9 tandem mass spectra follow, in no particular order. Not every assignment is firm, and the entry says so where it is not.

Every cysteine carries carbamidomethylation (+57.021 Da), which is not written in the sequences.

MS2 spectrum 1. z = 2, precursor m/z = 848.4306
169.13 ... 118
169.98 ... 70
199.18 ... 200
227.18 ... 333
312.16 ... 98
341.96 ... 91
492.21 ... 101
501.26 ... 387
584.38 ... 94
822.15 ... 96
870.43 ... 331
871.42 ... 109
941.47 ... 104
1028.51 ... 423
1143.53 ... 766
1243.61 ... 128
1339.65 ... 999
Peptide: unassigned
Precursor neutral mass: 1694.847 Da

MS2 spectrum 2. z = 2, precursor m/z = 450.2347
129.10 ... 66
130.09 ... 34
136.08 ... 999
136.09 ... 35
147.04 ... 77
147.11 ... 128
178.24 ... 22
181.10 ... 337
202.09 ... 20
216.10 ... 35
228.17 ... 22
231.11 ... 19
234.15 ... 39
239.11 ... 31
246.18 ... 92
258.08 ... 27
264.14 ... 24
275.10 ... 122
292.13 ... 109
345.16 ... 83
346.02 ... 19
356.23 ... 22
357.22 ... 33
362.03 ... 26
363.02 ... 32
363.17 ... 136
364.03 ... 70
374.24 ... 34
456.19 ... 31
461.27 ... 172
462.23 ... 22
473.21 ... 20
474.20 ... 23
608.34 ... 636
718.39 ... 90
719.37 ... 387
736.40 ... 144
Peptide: YQFSQVK (prob. 98%)
Molecular formula: C42H62N10O12
Precursor error: -0.0 ppm
Cleavages seen: 6 of 6
Precursor neutral mass: 898.455 Da
Labelled peaks: {"129.10": "y1-H2O", "130.09": "y1-NH3", "136.08": "imm Y", "147.11": "y1", "216.10": "internal-SQ", "228.17": "y2-H2O", "246.18": "y2", "264.14": "a2", "275.10": "b2-NH3", "292.13": "b2", "345.16": "internal-QFS-H2O", "356.23": "y3-H2O", "357.22": "y3-NH3", "363.17": "internal-QFS", "374.24": "y3", "461.27": "y4", "608.34": "y5", "718.39": "y6-H2O", "719.37": "y6-NH3", "736.40": "y6"}

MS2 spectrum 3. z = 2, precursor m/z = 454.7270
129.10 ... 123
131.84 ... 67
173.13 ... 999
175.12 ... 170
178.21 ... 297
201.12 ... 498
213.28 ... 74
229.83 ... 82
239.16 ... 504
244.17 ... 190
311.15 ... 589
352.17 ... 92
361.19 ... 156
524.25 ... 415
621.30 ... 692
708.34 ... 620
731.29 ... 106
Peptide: SLSPYADR (prob. 90%)
Molecular formula: C39H61N11O14
Precursor error: -0.5 ppm
Cleavages seen: 5 of 7
Precursor neutral mass: 907.439 Da
Labelled peaks: {"173.13": "a2", "175.12": "y1", "201.12": "b2", "311.15": "y5²⁺", "361.19": "y3", "524.25": "y4", "621.30": "y5", "708.34": "y6"}

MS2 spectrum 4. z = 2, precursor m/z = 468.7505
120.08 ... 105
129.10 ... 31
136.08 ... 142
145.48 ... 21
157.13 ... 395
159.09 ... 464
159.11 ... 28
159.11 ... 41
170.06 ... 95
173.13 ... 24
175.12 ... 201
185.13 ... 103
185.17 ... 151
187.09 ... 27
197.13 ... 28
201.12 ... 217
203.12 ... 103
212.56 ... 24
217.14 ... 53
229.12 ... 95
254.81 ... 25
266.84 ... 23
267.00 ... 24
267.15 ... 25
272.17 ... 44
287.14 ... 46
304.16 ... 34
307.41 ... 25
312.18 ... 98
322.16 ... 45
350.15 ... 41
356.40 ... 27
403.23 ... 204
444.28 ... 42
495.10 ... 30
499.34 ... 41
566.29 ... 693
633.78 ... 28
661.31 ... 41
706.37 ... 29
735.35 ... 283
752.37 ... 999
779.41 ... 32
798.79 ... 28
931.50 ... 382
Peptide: ALWYVER (prob. 85%)
Molecular formula: C45H65N11O11
Precursor error: -0.1 ppm
Cleavages seen: 5 of 6
Precursor neutral mass: 935.486 Da
Labelled peaks: {"136.08": "imm Y", "157.13": "a2", "159.09": "imm W", "175.12": "y1", "185.13": "b2", "201.12": "internal-VE-CO", "229.12": "internal-VE", "287.14": "y2-NH3", "304.16": "y2", "322.16": "internal-WY-CO", "350.15": "internal-WY", "403.23": "y3", "566.29": "y4", "735.35": "y5-NH3", "752.37": "y5"}

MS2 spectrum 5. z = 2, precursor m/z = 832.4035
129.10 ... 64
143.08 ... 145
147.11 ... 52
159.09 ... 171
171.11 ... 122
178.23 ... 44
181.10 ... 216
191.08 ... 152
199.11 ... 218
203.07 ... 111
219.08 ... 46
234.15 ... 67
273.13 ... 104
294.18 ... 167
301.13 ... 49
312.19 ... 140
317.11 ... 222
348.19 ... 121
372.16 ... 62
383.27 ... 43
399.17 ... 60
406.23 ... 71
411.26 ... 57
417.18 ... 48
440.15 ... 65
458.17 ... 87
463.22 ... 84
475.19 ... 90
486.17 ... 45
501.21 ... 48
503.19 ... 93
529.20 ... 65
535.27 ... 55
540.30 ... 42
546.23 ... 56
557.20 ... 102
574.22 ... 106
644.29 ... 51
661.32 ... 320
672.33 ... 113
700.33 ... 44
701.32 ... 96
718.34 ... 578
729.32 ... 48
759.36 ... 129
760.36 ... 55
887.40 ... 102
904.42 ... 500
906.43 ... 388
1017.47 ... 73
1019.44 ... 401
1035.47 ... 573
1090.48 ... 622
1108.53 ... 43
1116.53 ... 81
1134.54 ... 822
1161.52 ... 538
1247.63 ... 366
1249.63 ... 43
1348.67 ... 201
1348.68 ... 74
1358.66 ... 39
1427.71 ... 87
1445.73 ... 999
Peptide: unassigned
Precursor neutral mass: 1662.792 Da

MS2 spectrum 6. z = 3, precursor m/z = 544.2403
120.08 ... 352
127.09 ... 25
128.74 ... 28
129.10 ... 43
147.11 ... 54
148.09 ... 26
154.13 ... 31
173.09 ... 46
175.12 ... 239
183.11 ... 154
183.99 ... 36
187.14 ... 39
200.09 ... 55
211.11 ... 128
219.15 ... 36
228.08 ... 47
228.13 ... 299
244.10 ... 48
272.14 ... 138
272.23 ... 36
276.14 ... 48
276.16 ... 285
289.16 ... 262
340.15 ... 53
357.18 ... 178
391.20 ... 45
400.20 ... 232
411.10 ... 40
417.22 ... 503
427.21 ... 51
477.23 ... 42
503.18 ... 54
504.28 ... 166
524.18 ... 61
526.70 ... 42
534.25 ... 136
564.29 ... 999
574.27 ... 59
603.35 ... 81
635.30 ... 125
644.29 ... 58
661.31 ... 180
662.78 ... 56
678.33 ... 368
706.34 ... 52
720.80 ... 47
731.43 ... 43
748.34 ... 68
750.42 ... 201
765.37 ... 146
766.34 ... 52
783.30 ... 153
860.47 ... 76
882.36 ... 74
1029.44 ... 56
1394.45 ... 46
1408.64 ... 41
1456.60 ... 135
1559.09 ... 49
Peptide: none found
Precursor neutral mass: 1629.699 Da

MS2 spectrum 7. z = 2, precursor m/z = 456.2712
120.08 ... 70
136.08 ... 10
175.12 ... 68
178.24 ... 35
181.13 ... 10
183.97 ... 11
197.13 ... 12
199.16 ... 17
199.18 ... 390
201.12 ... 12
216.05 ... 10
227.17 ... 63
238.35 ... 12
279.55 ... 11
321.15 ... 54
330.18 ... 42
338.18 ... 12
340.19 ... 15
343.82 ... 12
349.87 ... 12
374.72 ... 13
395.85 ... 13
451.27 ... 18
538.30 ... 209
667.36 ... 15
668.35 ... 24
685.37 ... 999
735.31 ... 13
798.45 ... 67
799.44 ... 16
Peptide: LIFSLYR (prob. 95%)
Molecular formula: C45H70N10O10
Precursor error: +0.2 ppm
Cleavages seen: 6 of 6
Precursor neutral mass: 910.528 Da
Labelled peaks: {"120.08": "imm F", "136.08": "imm Y", "175.12": "y1", "199.18": "a2", "201.12": "internal-SL", "227.17": "b2", "321.15": "y2-NH3", "338.18": "y2", "451.27": "y3", "538.30": "y4", "667.36": "y5-H2O", "685.37": "y5", "798.45": "y6"}

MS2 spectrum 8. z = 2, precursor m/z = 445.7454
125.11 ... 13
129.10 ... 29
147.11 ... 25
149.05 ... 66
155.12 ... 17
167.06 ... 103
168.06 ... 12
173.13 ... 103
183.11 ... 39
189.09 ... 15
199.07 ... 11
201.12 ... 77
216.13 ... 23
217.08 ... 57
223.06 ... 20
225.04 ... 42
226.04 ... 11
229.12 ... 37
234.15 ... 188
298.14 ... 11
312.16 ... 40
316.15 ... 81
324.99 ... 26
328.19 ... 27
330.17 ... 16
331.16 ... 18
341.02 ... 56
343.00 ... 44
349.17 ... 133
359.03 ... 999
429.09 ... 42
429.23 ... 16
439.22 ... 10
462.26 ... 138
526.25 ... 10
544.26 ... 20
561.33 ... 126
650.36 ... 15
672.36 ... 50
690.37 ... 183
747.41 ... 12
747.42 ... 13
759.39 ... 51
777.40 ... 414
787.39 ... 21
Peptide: LSEVLDSK (prob. 99%)
Molecular formula: C38H67N9O15
Precursor error: +0.7 ppm
Cleavages seen: 7 of 7
Precursor neutral mass: 889.476 Da
Labelled peaks: {"129.10": "y1-H2O", "147.11": "y1", "173.13": "a2", "183.11": "b2-H2O", "189.09": "internal-SE-CO", "199.07": "internal-SE-H2O", "201.12": "b2", "216.13": "y2-H2O", "217.08": "internal-SE", "229.12": "internal-EV", "234.15": "y2", "298.14": "internal-SEV-H2O", "312.16": "b3-H2O", "316.15": "internal-SEV", "328.19": "internal-VLD", "330.17": "b3", "331.16": "y3-H2O", "349.17": "y3", "429.23": "b4", "462.26": "y4", "561.33": "y5", "672.36": "y6-H2O", "690.37": "y6", "759.39": "y7-H2O", "777.40": "y7"}

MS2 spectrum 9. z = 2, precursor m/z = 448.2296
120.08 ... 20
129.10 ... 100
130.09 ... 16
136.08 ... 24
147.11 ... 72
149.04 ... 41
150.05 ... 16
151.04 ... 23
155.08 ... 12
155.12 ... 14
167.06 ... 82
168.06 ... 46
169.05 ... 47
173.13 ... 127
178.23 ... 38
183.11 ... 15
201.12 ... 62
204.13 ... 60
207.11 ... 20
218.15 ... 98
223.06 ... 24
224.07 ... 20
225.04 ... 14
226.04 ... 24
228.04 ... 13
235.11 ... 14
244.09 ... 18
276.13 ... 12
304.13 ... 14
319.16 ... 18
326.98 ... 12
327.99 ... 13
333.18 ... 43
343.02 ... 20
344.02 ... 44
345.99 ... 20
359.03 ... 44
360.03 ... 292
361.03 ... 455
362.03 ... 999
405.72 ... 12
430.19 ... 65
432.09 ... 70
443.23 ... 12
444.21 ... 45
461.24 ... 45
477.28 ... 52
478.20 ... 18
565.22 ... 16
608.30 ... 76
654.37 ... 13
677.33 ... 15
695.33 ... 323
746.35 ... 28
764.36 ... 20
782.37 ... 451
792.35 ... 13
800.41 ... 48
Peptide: LSSFQDAK (prob. 99%)
Molecular formula: C39H62N10O14
Precursor error: -0.1 ppm
Cleavages seen: 7 of 7
Precursor neutral mass: 894.445 Da
Labelled peaks: {"120.08": "imm F", "129.10": "y1-H2O", "130.09": "y1-NH3", "147.11": "y1", "173.13": "a2", "183.11": "b2-H2O", "201.12": "b2", "218.15": "y2", "333.18": "y3", "443.23": "y4-H2O", "444.21": "y4-NH3", "461.24": "y4", "478.20": "internal-SFQD", "608.30": "y5", "695.33": "y6", "764.36": "y7-H2O", "782.37": "y7"}

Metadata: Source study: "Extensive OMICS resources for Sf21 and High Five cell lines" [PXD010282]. Organisms in this study: Spodoptera frugiperda and Trichoplusia ni. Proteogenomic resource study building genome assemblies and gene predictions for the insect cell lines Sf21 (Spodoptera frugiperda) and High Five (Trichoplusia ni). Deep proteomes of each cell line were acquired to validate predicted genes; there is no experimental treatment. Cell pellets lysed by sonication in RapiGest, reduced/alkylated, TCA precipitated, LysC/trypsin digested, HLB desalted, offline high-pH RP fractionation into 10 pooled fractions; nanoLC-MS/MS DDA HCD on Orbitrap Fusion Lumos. The protease here was trypsin. The peak lists were processed by MaxQuant, which moves fragments of known charge to their 1+ m/z.